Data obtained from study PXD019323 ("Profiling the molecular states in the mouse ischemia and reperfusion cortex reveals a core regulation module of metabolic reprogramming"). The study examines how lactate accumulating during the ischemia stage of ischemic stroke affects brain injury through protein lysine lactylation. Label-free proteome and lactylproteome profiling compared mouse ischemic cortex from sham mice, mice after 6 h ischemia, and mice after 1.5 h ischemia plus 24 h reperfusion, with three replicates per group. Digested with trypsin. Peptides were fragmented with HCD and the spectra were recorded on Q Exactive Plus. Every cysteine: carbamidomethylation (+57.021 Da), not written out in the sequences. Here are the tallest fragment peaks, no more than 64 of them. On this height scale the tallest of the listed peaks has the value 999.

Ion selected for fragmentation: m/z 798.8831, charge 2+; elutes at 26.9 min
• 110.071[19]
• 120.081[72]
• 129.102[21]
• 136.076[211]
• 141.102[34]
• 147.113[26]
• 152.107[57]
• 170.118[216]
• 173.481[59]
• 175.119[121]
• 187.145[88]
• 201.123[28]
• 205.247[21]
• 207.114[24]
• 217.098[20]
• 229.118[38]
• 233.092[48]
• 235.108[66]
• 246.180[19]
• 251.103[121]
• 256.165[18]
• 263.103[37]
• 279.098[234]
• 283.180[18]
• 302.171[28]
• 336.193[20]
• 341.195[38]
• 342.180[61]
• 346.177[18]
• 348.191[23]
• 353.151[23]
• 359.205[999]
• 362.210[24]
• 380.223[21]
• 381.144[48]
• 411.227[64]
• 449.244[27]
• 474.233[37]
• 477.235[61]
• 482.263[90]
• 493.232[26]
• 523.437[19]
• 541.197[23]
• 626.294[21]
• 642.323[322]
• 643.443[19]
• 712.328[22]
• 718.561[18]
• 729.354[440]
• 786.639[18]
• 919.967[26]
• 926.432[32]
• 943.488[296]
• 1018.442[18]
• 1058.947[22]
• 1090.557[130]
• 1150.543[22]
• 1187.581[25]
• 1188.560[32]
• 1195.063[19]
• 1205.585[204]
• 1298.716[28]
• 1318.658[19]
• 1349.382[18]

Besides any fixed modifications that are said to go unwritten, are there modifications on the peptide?
Yes. To be listed: hydroxyisobutyrylation on K6.

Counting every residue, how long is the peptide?
13 residues in total.

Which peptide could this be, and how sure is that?
YDLDFK[hydroxyisobutyryl]SPADPSR (good, 90%)

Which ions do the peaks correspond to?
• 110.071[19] [unassigned]
• 120.081[72] [imm(F)]
• 129.102[21] [unassigned]
• 136.076[211] [imm(Y)]
• 141.102[34] [unassigned]
• 147.113[26] [unassigned]
• 152.107[57] [unassigned]
• 170.118[216] [unassigned]
• 173.481[59] [unassigned]
• 175.119[121] [y1]
• 187.145[88] [unassigned]
• 201.123[28] [internal DL-28]
• 205.247[21] [unassigned]
• 207.114[24] [unassigned]
• 217.098[20] [unassigned]
• 229.118[38] [internal DL]
• 233.092[48] [unassigned]
• 235.108[66] [internal DF-28]
• 246.180[19] [unassigned]
• 251.103[121] [a2]
• 256.165[18] [unassigned]
• 263.103[37] [internal DF]
• 279.098[234] [b2]
• 283.180[18] [unassigned]
• 302.171[28] [internal K[hydroxyisobutyryl]S]
• 336.193[20] [unassigned]
• 341.195[38] [y3-18]
• 342.180[61] [y3-17]
• 346.177[18] [unassigned]
• 348.191[23] [unassigned]
• 353.151[23] [unassigned]
• 359.205[999] [y3]
• 362.210[24] [internal FK[hydroxyisobutyryl]]
• 380.223[21] [unassigned]
• 381.144[48] [unassigned]
• 411.227[64] [unassigned]
• 449.244[27] [internal FK[hydroxyisobutyryl]S]
• 474.233[37] [y4]
• 477.235[61] [internal DFK[hydroxyisobutyryl]]
• 482.263[90] [unassigned]
• 493.232[26] [unassigned]
• 523.437[19] [unassigned]
• 541.197[23] [unassigned]
• 626.294[21] [unassigned]
• 642.323[322] [y6]
• 643.443[19] [unassigned]
• 712.328[22] [y7-17]
• 718.561[18] [unassigned]
• 729.354[440] [y7]
• 786.639[18] [unassigned]
• 919.967[26] [unassigned]
• 926.432[32] [unassigned]
• 943.488[296] [y8]
• 1018.442[18] [unassigned]
• 1058.947[22] [unassigned]
• 1090.557[130] [y9]
• 1150.543[22] [unassigned]
• 1187.581[25] [y10-18]
• 1188.560[32] [y10-17]
• 1195.063[19] [unassigned]
• 1205.585[204] [y10]
• 1298.716[28] [unassigned]
• 1318.658[19] [y11]
• 1349.382[18] [unassigned]

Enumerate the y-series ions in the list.
y1, y3, y4, y6, y7, y8, y9, y10 and y11.

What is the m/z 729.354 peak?
It is y7 at m/z 729.354: the last 7 residues (SPADPSR), charge 1+.